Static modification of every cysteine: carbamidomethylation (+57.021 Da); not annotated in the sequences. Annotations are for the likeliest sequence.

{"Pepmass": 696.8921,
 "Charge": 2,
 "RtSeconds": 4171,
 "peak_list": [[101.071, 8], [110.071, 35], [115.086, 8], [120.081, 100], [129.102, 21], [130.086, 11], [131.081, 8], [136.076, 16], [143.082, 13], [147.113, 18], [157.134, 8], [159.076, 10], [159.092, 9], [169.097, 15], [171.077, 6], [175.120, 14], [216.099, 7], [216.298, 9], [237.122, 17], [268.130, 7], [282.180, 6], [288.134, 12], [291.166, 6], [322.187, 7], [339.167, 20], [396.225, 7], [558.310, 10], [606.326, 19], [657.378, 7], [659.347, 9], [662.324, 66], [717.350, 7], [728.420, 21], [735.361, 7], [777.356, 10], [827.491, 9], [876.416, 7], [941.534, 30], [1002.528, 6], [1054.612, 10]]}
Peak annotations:
mz,ion
175.120,y1 +R
322.187,y2 +F
558.310,y4 +HV
657.378,y5 +V
728.420,y6 +A
827.491,y7 +V
941.534,y8 +N
1054.612,y9 +I
171.077,b2 +[Delta:H(2)C(2)]-GS
268.130,b3 +P
339.167,b4 +A
143.082,a2
169.097,int. PA
282.180,int. PAI
396.225,int. PAIN
110.071,imm(H)
120.081,imm(F)
What it could be: {"[Delta:H(2)C(2)]-GSPAINVAVHVFR": "85%", "another sequence or form": "15%"}
Modifications: an acetaldehyde adduct on the N-terminus | Theoretical neutral mass: 1391.7674 Da | Mass error: +1.6 ppm | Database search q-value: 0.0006 | Protein match: Transthyretin (TTR, P02766) | Location: 42-54 | Taxon: Homo sapiens | Neutral mass: 1391.770 Da | Residues whose order the peaks leave open: G1-S2, H10-V11

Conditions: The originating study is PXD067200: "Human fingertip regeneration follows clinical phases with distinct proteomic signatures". The sample material stems from Homo sapiens. The sample: material: wound fluid; clinical group: fingertip amputation wound; treatment: silicone finger cap. Protein digestion was performed with trypsin. Spectra from Q Exactive HF.